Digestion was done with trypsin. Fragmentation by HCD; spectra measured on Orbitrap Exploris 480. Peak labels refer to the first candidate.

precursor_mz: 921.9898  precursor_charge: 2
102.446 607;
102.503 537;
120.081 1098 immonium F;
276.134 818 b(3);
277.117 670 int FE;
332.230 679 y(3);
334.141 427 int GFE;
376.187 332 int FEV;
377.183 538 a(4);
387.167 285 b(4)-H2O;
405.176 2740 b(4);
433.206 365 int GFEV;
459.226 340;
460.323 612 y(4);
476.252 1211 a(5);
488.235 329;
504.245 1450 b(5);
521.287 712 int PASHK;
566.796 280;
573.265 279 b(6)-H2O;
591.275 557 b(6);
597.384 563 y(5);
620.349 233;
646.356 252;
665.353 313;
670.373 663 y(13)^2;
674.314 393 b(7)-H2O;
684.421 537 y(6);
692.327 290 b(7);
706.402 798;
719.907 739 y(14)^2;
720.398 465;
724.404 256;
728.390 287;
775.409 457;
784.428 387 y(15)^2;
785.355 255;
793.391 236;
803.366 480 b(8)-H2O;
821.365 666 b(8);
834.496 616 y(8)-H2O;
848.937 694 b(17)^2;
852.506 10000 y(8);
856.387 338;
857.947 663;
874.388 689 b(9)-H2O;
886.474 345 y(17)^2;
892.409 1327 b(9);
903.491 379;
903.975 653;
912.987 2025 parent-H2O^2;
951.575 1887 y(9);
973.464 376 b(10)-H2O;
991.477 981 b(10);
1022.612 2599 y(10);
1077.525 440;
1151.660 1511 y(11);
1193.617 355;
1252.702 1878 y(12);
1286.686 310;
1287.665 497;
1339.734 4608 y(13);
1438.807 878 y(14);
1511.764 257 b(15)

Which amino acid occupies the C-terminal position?
Lysine, written K.

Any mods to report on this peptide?
Nope.

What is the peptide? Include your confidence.
AGFEVSTEAVPASHKGKK
Chance of being right: 99%